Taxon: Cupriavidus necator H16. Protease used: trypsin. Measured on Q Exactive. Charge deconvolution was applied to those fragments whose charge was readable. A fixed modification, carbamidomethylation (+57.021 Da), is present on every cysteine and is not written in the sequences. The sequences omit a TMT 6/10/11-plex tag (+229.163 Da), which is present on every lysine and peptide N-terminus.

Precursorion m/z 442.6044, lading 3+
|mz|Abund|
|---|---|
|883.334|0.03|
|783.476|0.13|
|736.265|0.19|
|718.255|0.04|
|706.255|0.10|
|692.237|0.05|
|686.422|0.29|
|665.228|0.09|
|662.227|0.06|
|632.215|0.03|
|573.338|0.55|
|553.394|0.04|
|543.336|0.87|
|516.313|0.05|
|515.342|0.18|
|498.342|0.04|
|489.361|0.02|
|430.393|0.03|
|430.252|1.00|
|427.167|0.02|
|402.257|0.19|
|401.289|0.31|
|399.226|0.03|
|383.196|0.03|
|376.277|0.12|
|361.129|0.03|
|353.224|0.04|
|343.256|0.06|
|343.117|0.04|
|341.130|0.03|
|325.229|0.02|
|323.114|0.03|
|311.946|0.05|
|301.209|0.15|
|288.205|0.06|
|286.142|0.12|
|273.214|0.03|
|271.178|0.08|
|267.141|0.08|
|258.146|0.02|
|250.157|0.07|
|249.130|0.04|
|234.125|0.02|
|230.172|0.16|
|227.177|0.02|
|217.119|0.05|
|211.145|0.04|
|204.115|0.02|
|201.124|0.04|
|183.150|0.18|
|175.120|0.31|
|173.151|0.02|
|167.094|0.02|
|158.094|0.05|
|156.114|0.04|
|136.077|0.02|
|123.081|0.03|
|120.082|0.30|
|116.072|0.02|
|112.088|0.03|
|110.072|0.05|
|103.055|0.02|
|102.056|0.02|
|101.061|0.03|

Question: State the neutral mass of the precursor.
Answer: First m/z − 1.00728, then × 3: 1324.791 Da.

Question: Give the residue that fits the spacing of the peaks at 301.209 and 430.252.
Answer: It works out to 129.043, which fits glutamate (E) (residue mass 129.043).

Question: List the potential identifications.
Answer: AEIPLGDILR (high)

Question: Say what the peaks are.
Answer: 102.06: imm(E), 112.09: imm(R-NH3), 158.09: y1-NH3, 175.12: y1, 183.15: internal IP-CO, 211.15: internal IP, 227.18: internal IL, 230.17: cleaved tag, 271.18: y2-NH3, 273.21: a1, 286.14: internal LGD, 288.21: y2, 301.21: b1, 383.20: internal PLGD, 399.23: internal LGDI, 401.29: y3, 402.26: a2, 430.25: b2, 515.34: a3, 516.31: y4, 543.34: b3, 573.34: y5, 686.42: y6, 783.48: y7

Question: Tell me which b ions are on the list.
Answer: b1, b2 and b3.